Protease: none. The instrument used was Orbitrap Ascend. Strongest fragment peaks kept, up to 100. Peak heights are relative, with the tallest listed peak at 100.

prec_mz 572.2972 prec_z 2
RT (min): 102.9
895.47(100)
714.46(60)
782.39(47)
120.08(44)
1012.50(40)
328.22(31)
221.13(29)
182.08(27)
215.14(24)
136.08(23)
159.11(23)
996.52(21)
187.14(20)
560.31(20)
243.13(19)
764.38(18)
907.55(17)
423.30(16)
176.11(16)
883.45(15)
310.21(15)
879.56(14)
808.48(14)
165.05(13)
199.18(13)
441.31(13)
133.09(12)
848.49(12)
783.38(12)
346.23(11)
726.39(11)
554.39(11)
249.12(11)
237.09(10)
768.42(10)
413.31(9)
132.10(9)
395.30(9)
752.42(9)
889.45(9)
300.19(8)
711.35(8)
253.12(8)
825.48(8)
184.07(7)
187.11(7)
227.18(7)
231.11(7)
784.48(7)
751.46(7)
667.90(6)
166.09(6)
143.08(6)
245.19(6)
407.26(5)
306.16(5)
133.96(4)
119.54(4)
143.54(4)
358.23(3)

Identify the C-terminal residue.
Leucine or isoleucine, i.e. L/I.

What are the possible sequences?
FTIARYMEL 99%

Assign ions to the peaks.
- 132.10: y1 +L
- 711.35: y5
- 782.39: y6 +A
- 895.47: y7 +I
- 996.52: y8 +T
- 249.12: b2 +FT
- 752.42: b6
- 883.45: b7 +M
- 1012.50: b8 +E
- 243.13: y2-H2O
- 764.38: y6-H2O
- 231.11: b2-H2O
- 221.13: a2
- 187.14: internal-TI-CO
- 215.14: internal-TI
- 120.08: imm(F)
- 136.08: imm(Y)

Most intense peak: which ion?
mz=895.47; ion=y7; description=the last 7 residues (IARYMEL), charge 1+

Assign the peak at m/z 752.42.
The peak at m/z 752.42 is the ion b6, which here means the first 6 residues (FTIARY), charge 1+.